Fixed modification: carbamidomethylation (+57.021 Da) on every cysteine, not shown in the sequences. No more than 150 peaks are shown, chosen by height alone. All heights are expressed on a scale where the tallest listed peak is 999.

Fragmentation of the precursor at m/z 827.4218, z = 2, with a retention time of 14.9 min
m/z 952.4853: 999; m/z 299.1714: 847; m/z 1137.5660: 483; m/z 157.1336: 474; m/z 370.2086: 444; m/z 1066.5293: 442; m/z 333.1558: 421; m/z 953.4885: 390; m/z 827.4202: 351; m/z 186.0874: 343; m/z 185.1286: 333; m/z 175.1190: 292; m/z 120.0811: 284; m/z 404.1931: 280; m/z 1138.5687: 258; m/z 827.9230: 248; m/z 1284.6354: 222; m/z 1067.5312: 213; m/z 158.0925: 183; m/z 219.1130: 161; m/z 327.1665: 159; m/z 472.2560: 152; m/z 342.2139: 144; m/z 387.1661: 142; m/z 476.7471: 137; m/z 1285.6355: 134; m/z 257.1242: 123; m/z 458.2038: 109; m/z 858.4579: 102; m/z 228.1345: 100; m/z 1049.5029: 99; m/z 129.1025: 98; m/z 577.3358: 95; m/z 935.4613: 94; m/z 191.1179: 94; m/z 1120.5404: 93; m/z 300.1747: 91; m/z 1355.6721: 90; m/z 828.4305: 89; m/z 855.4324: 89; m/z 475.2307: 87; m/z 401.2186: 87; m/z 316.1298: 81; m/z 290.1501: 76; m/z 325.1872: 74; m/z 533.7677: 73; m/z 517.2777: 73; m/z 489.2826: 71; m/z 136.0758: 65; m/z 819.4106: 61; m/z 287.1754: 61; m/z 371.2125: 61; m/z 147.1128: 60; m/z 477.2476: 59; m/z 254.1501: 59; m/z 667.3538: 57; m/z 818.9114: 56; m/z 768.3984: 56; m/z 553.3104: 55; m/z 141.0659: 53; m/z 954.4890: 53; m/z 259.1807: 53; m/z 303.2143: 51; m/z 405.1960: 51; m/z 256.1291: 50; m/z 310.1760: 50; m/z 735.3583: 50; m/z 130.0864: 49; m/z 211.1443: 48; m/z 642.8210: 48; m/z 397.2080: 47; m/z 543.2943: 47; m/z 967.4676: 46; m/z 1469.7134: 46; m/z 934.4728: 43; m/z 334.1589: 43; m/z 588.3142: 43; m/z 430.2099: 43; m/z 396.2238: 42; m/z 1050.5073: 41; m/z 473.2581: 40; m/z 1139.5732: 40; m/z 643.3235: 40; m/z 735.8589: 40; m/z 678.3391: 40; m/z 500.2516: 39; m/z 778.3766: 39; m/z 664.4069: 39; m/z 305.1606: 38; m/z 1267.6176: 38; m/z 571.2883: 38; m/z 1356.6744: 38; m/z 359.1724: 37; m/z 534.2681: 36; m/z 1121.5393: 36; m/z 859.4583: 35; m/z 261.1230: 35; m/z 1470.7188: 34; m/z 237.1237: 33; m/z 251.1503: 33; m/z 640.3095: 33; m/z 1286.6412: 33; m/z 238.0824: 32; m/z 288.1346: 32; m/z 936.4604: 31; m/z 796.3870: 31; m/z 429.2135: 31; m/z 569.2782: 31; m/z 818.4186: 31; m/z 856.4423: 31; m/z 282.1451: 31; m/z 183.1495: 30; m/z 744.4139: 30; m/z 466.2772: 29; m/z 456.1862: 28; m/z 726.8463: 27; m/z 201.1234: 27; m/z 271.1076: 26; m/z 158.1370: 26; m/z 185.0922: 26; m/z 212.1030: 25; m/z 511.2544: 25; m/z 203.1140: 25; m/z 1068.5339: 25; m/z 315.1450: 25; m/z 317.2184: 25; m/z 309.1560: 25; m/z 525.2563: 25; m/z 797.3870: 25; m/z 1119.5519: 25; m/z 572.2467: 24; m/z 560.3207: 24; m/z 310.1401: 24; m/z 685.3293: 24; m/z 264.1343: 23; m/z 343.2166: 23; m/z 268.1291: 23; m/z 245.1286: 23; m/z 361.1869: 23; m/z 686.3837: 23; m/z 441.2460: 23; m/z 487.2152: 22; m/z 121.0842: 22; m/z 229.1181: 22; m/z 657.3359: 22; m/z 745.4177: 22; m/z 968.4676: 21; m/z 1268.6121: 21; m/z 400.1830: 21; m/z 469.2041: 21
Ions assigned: y1+ = 175.12 | y2+ = 303.21 | y3+ = 466.28 | y4+ = 553.31 | y5+ = 667.35 | y6+ = 768.40 | y7+ = 855.43 | y8+ = 952.49 | y8++ = 476.75 | y9+ = 1066.53 | y9++ = 533.77 | y10+ = 1137.57 | y11+ = 1284.64 | y11++ = 642.82 | y12+ = 1355.67 | y12++ = 678.34 | y13+ = 1469.71 | y13++ = 735.36 | b2+ = 185.13 | b3+ = 299.17 | b4+ = 370.21 | b5+ = 517.28 | b6+ = 588.31 | y1-NH3+ = 158.09 | y8-H2O+ = 934.47 | y8-NH3+ = 935.46 | y9-NH3+ = 1049.50 | y9-NH3++ = 525.26 | y10-H2O+ = 1119.55 | y10-NH3+ = 1120.54 | y11-NH3+ = 1267.62 | y13-NH3++ = 726.85 | b3-NH3+ = 282.15 | b5-NH3+ = 500.25 | b6-NH3+ = 571.29 | b7-NH3+ = 685.33 | a2+ = 157.13 | a4+ = 342.21 | a5+ = 489.28 | a6+ = 560.32 | precursor-H2O++ = 818.42 | precursor-NH3++ = 818.91 | precursor++ = 827.42 | internal PS = 185.09 | internal NA = 186.09 | internal AF-CO = 191.12 | internal NP = 212.10 | internal AF = 219.11 | internal IN = 228.13 | internal AFA = 290.15 | internal NAF = 333.16 | internal NPST = 400.18 | internal NAFA = 404.19 | internal FANP = 430.21 | internal PSTNS = 487.22 | imm F = 120.08 | imm Y = 136.08 | imm F isotope = 121.08 | a2+ isotope = 158.14 | b3+ isotope = 300.17 | internal NAF isotope = 334.16 | a4+ isotope = 343.22 | b4+ isotope = 371.21 | internal NAFA isotope = 405.20 | y8++ isotope = 477.25 | y9++ isotope = 534.27 | y11++ isotope = 643.32 | y13++ isotope = 735.86 | precursor-NH3++ isotope = 819.41 | precursor++ isotope = 827.92 | precursor++ 2nd isotope = 828.43 | y7+ isotope = 856.44 | y8-NH3+ isotope = 936.46 | y8+ isotope = 953.49 | y8+ 2nd isotope = 954.49 | y9-NH3+ isotope = 1050.51 | y9+ isotope = 1067.53 | y9+ 2nd isotope = 1068.53 | y10-NH3+ isotope = 1121.54 | y10+ isotope = 1138.57 | y10+ 2nd isotope = 1139.57 | y11-NH3+ isotope = 1268.61 | y11+ isotope = 1285.64 | y11+ 2nd isotope = 1286.64 | y12+ isotope = 1356.67 | y13+ isotope = 1470.72
Shortlist:
- AINAFANPSTNSYKR, high
PTMs: none
Formula: C72H112N22O23
Theoretical neutral mass: 1652.8271 Da
Explained intensity: 78%
Bonds covered: 13 of 14
Neutral mass: 1652.829 Da
Stretches of unproven order: A1-I2

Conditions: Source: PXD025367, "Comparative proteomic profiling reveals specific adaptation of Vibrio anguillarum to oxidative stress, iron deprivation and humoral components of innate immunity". The specimen is from Vibrio anguillarum. The digesting enzyme was trypsin. Instrument: Q Exactive (fragmentation by HCD).